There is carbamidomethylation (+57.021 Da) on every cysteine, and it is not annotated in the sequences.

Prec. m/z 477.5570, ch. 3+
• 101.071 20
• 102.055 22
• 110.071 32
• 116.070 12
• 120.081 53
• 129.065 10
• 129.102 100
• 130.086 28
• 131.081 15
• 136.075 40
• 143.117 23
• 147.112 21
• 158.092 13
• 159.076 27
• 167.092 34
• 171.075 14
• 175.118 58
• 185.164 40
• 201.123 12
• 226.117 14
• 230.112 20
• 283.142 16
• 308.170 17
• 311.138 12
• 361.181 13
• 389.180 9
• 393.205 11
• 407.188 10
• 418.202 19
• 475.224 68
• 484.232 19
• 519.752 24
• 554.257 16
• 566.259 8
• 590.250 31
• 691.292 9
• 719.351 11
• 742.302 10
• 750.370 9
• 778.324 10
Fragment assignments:
mz,ion
475.224,y5
175.118,y1
120.081,immonium F
136.075,immonium Y
590.250,y6
102.055,immonium E
418.202,y4
554.257,b4
226.117,b2-H2O
361.181,y3
158.092,y1-NH3
778.324,y8
407.188,b3
691.292,y7
389.180,b3-H2O
Peptide candidates: {"DKYFVSTDGGGER": "99%"}
Modifications: none; Mass error: +1.3 ppm; Explained intensity: 41%; Bond coverage: 9 of 12; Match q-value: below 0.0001; From protein: FAD-binding domain-containing protein (PTTT1_LOCUS11460, A0A8J9S2H2); Location: 363-375; Order taken from the database: D1-Y3, G11-E12

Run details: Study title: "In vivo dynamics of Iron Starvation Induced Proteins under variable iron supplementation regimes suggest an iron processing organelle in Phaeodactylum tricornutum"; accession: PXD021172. Source organism: Phaeodactylum tricornutum. Proteolytic enzyme: trypsin. Measurements were performed with Q Exactive Plus as the instrument.